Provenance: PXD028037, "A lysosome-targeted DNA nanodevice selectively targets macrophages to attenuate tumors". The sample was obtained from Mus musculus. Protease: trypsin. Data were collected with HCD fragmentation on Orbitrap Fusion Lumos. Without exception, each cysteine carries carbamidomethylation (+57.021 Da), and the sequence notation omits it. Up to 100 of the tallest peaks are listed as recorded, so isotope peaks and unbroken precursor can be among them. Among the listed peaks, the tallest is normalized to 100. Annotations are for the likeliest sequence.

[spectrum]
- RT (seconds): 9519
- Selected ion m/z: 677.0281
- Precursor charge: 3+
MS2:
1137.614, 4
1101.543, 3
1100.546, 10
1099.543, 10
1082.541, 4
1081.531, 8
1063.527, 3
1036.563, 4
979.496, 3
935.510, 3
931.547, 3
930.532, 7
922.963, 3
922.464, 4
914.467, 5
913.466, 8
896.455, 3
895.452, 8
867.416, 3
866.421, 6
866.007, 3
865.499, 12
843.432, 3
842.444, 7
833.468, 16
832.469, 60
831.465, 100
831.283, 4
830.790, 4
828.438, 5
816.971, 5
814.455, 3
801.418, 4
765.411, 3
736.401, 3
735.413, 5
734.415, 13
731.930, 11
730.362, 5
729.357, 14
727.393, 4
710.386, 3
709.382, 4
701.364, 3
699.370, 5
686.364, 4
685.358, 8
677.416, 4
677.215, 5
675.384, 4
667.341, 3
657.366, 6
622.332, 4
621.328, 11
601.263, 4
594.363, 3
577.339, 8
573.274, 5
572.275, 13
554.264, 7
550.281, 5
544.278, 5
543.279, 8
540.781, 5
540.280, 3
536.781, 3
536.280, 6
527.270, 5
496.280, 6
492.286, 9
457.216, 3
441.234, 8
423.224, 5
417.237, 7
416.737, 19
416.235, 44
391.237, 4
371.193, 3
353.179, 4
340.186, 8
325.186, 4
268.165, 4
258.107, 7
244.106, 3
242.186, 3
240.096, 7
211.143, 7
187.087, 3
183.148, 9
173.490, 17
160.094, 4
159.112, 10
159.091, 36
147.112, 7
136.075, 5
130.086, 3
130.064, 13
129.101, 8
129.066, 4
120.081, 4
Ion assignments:
ion	m/z
y1+	147.112
y3+	391.237
y4+	492.286
y5+	621.328
y6+	734.415
y7+	831.465
y7++	416.235
y8+	930.532
b2+	258.107
b3+	371.193
b6+	727.393
b8+	913.466
b9+	1099.543
b9++	550.281
y1-H2O+	129.101
y1-NH3+	130.086
y2-H2O+	242.186
b2-H2O+	240.096
b3-H2O+	353.179
b5-H2O+	594.363
b6-H2O+	709.382
b8-H2O+	895.452
b9-H2O+	1081.531
PL-CO internal	183.148
PL internal	211.143
GW internal	244.106
PLE internal	340.186
PLET internal	441.234
PLETM internal	572.275
PLETMI internal	685.358
Imm-W	159.091
Imm-W isotope	160.094
y7++ isotope	416.737
y7++ 2nd isotope	417.237
PLETM internal isotope	573.274
y5+ isotope	622.332
PLETMI internal isotope	686.364
b6-H2O+ isotope	710.386
y6+ isotope	735.413
y7+ isotope	832.469
y7+ 2nd isotope	833.468
b8-H2O+ isotope	896.455
b8+ isotope	914.467
b9-H2O+ isotope	1082.541
b9+ isotope	1100.546
b9+ 2nd isotope	1101.543
Best hit: EQIKLDEGWVPLETMIK
Confidence in the match: confident, 99%
Mods: none; Elemental formula: C92H149N21O28S; Calculated mass: 2028.0602 Da; Error: +1.1 ppm; Backbone bonds with an ion: 11 of 16; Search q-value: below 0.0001; Protein's organism: Mus musculus; Precursor neutral mass: 2028.062 Da; Residues whose order the peaks leave open: E1-Q2, K4-D6, E7-G8, M15-I16